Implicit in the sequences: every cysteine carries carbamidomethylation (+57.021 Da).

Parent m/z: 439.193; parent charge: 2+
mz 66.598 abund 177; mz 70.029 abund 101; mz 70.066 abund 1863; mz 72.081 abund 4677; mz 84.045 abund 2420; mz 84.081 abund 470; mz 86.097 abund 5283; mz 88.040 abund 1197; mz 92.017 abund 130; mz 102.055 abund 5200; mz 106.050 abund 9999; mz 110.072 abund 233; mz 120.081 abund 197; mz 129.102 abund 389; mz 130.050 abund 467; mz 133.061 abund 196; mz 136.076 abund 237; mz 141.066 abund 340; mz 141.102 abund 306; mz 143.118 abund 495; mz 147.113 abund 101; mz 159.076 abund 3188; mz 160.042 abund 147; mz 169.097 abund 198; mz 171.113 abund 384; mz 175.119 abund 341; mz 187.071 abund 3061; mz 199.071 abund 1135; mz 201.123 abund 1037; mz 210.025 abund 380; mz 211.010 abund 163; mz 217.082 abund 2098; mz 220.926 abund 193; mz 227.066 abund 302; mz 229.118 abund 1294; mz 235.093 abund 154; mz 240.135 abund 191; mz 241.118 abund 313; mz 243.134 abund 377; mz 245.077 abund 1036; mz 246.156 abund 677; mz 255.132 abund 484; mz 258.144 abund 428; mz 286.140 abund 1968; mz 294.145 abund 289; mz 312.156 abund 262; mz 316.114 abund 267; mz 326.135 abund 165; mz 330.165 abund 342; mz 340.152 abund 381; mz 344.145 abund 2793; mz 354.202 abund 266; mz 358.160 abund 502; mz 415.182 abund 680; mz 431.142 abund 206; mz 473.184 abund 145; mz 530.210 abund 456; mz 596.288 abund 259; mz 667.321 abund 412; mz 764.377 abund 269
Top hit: DAVEDLES, secure, 99%
PTMs: none
Calculated monoisotopic mass: 876.3713 Da
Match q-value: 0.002
Protein match: Dermcidin (DCD, P81605)
Residues: 86-93
Measured neutral mass: 876.371 Da
Termini: one end was not made by the enzyme
What each peak is:
  106.05 y1
  235.09 y2
  187.07 b2
  286.14 b3
  415.18 b4
  530.21 b5
  217.08 y2-H2O
  330.17 y3-H2O
  88.04 a1
  159.08 a2
  258.14 a3
  143.12 internal-AV-CO
  171.11 internal-AV
  201.12 internal-VE-CO
  227.07 internal-ED-H2O
  229.12 internal-VE
  243.13 internal-LE
  245.08 internal-ED
  326.14 internal-VED-H2O
  340.15 internal-EDL-H2O
  344.15 internal-VED
  358.16 internal-EDL
  72.08 imm V
  84.05 imm E-H2O
  86.10 imm L/I
  102.06 imm E

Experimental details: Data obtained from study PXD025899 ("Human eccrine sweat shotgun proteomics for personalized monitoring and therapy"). Derived from Homo sapiens. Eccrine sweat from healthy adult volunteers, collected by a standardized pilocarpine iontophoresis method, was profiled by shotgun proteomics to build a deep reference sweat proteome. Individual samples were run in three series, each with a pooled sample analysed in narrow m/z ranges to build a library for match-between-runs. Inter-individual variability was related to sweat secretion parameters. The sample: material: eccrine sweat; clinical group: healthy. enzyme=trypsin. Acquired on Q Exactive Plus. Charge deconvolution was applied to those fragments whose charge was readable.